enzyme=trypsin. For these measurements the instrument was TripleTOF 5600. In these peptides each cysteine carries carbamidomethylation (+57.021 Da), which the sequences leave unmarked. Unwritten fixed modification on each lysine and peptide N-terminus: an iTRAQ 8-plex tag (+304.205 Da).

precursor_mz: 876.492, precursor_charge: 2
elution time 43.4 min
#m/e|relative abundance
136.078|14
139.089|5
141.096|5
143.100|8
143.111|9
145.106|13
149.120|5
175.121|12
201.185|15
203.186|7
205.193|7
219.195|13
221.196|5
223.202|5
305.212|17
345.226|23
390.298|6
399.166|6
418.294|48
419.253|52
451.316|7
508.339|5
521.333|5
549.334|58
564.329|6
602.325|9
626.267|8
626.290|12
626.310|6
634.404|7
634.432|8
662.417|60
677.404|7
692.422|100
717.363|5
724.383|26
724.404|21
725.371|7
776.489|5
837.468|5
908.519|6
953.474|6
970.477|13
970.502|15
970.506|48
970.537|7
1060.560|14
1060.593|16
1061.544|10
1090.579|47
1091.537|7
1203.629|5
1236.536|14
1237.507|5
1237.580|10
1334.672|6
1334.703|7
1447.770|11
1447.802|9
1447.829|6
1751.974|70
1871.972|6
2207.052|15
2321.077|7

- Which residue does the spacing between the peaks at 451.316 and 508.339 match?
  Observed difference: 57.023. Matching residue: glycine (G). Residue mass: 57.021.

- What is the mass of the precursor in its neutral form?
  Using (m/z − 1.00728) × 2, the mass is 1750.969 Da.

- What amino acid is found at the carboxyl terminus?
  K, lysine.

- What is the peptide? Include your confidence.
  IMLPWDPSGK [high]

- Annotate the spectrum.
  451.32 (y1), 508.34 (y2), 692.42 (y4), 1090.58 (y7), 1334.70 (y9), 418.29 (b1), 549.33 (b2), 662.42 (b3), 390.30 (a1), 634.43 (a3), 399.17 (PWD internal), 305.21 (tag ion)

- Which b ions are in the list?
  b1, b2 and b3.